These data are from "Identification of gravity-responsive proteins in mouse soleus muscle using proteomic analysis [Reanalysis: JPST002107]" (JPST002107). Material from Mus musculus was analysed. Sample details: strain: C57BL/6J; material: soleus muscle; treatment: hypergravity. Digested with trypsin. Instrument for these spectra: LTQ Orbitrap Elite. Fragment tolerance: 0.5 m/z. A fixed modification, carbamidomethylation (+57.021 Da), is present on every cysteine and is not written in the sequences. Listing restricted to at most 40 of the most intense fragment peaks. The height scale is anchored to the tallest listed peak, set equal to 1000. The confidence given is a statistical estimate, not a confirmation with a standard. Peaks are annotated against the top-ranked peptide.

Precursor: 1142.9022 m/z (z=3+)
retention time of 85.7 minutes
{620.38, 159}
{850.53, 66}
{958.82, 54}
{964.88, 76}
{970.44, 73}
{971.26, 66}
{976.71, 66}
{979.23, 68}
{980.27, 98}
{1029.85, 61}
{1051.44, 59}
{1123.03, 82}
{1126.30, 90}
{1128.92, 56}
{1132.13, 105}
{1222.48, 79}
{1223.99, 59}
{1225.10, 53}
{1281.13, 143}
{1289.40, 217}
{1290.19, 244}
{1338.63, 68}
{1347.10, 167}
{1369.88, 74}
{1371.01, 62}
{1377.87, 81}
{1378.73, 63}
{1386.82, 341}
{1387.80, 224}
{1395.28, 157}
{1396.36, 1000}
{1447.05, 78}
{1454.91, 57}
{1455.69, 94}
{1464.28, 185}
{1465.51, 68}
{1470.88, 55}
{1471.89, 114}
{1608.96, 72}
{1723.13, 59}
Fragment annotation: 1386.82: b24-H2O++ or y23-NH3++, 1289.40: y21++, 1347.10: y22++, 620.38: b5-H2O or y4-NH3, 1395.28: y23++, 1222.48: y9
Candidate sequences: {"CVIKHPN[Deamidated]GTQETILLNHTFNETQIEWFR": "more likely than not"}
Observed mass: 3425.685 Da